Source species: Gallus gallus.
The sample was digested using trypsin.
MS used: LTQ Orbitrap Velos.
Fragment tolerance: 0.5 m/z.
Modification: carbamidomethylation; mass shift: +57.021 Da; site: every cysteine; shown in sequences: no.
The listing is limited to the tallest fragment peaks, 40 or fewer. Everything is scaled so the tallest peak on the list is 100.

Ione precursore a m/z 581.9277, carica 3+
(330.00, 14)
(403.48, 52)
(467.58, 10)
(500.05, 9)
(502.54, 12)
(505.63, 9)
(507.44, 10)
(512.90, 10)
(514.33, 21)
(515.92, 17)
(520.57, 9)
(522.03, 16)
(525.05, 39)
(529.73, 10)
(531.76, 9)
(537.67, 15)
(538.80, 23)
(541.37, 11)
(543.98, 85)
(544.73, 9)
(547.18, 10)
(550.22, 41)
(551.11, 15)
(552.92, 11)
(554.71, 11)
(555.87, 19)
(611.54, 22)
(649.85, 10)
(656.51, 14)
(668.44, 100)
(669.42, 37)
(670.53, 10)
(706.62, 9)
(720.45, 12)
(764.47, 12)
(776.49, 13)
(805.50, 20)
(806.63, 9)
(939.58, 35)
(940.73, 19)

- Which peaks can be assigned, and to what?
  * 403.48 = y6^2
* 538.80 = b9^2
* 543.98 = y13^3
* 611.54 = y4
* 668.44 = y5
* 669.42 = y5+i
* 764.47 = y12^2
* 776.49 = b7
* 805.50 = y6
* 806.63 = y6+i
* 939.58 = b8
* 940.73 = b8+i

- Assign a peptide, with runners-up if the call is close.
  DTSRCVGYHGYCIR (99%)